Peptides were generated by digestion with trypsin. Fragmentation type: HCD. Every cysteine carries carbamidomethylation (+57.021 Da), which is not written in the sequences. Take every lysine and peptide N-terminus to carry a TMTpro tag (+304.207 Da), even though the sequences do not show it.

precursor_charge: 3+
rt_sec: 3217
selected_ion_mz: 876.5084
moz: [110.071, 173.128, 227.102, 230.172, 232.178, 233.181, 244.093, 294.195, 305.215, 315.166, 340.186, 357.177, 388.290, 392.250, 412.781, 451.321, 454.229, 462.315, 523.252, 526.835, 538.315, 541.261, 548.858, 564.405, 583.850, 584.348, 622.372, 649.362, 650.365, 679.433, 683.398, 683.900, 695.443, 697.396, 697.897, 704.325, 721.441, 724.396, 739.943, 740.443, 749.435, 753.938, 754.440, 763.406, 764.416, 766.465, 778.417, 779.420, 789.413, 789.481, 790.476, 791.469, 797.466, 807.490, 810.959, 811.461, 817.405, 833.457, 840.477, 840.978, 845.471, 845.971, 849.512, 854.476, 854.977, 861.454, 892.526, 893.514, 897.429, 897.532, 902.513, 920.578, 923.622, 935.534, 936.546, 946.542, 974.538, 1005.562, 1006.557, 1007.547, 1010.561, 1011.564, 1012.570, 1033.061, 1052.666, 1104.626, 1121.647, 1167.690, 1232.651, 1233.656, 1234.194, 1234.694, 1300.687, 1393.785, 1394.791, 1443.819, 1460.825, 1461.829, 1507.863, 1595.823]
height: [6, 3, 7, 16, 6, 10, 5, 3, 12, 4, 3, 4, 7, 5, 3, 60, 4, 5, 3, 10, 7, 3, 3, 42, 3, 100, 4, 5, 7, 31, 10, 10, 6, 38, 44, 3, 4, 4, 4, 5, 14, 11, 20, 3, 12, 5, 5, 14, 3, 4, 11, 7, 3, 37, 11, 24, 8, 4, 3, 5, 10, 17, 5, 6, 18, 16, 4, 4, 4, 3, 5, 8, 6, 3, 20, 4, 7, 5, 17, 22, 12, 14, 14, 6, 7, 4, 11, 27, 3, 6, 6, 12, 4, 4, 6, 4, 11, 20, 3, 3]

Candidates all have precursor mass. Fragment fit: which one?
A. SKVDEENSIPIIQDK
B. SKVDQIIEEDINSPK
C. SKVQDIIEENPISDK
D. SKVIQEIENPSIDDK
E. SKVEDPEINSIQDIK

Answer: E
The b and y ions that match come to 11 for A, 8 for B, 8 for C, 5 for D and 20 for E.

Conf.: confident
Assignments:
* 584.348 = b5++
* 451.321 = y1+
* 697.897 = b7++ isotope
* 564.405 = y2+
* 697.396 = b7++
* 807.490 = y4+
* 679.433 = y3+
* 1167.690 = b5+
* 754.440 = b8++ isotope
* 845.971 = b10-H2O++ isotope
* 305.215 = cleaved tag
* 753.938 = b8++
* 810.959 = b9++
* 1121.647 = y7+
* 1460.825 = y10+
* 526.835 = b4++
* 845.471 = b10-H2O++
* 920.578 = y5+
* 227.102 = int(PE)
* 1052.666 = b4+
* 923.622 = b3+
* 1394.791 = b7+ isotope
* 854.476 = b10++
* 462.315 = b3++
* 244.093 = int(QD)
* 392.250 = b1+
* 902.513 = b11-NH3++
* 357.177 = int(EIN)
* 315.166 = int(INS)
* 1393.785 = b7+
* 789.481 = y4-H2O+
* 1104.626 = y7-NH3+
* 454.229 = int(PEIN)
* 412.781 = b2++
* 340.186 = int(PEI)
* 541.261 = int(PEINS)